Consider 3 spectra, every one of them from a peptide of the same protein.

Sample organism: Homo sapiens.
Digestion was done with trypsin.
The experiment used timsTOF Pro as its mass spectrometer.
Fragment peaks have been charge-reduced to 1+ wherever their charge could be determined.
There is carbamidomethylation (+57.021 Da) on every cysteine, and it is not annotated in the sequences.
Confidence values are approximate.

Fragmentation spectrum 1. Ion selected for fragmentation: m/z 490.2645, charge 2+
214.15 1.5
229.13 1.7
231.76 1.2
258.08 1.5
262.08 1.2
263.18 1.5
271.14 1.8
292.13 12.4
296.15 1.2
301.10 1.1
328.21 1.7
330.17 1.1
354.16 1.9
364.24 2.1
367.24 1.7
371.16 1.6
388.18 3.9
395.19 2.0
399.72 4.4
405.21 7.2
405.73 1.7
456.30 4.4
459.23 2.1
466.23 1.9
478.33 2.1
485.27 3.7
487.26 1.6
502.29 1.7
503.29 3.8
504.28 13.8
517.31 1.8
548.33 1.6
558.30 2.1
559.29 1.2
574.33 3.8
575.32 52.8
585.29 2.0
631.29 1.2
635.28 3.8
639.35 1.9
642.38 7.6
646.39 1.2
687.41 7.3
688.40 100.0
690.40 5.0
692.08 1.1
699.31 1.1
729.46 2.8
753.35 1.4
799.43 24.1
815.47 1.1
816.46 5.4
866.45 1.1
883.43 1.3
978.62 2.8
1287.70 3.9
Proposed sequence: YQLAVTQ[Deamidated]R, 98%
Interpreted peaks: 292.13 = b2, 330.17 = int VTQ[Deamidated], 388.18 = y3-NH3, 399.72 = y7-H2O++, 405.21 = b3, 459.23 = b4-NH3, 487.26 = y4-NH3, 504.28 = y4, 558.30 = b5-NH3, 575.32 = b5, 688.40 = y6, 799.43 = y7-NH3, 816.46 = y7

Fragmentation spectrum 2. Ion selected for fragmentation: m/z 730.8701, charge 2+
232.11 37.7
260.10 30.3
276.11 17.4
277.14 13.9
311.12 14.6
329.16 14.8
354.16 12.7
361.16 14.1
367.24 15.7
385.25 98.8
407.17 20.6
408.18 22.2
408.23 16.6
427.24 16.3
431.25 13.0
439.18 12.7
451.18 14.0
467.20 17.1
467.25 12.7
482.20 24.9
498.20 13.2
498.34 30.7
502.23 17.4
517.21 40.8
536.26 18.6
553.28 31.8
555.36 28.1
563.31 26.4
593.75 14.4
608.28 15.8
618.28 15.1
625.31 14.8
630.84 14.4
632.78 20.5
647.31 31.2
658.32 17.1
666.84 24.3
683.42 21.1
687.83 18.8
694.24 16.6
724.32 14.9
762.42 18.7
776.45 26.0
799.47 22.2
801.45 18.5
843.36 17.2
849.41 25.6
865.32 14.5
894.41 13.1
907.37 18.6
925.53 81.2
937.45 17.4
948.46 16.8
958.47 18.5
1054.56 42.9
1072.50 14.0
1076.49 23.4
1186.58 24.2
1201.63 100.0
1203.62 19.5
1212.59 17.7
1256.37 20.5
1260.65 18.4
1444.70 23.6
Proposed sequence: CVFEQNQGLPLR, 99%
Interpreted peaks: 232.11 = a2, 260.10 = b2, 385.25 = y3, 407.17 = b3, 498.34 = y4, 555.36 = y5, 683.42 = y6, 925.53 = y8, 1054.56 = y9, 1076.49 = b9, 1201.63 = y10

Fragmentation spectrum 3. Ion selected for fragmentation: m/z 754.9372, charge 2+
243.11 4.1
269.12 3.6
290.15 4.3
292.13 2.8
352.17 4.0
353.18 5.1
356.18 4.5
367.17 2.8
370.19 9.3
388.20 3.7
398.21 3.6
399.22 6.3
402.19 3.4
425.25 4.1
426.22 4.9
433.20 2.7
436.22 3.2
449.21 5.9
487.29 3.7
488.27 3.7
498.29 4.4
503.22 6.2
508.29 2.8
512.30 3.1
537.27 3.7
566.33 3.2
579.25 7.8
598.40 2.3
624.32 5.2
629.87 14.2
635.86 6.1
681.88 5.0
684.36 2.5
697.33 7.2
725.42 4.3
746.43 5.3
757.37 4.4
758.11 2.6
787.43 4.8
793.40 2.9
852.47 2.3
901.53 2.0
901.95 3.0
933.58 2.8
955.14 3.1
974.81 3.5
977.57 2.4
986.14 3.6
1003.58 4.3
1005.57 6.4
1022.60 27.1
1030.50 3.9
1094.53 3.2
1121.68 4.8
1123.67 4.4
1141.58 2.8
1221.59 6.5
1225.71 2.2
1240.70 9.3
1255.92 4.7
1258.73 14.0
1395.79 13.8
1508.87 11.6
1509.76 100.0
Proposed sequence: LHHVGLELLVNHK, 99%
Interpreted peaks: 370.19 = b3-H2O, 398.21 = y3, 487.29 = b4, 629.87 = y11++, 681.88 = b12++, 746.43 = precursor-NH3++, 1005.57 = y9-NH3, 1022.60 = y9, 1121.68 = y10, 1225.71 = b11, 1240.70 = y11-H2O, 1258.73 = y11, 1395.79 = y12, 1508.87 = precursor

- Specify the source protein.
  Amine oxidase [copper-containing] 3 (AOC3, Q16853).

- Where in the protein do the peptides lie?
  LHHVGLELLVNHK (240-252), CVFEQNQGLPLR (430-441), YQLAVTQR (630-637).

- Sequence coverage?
  Of 763 residues, they cover 33 (4%).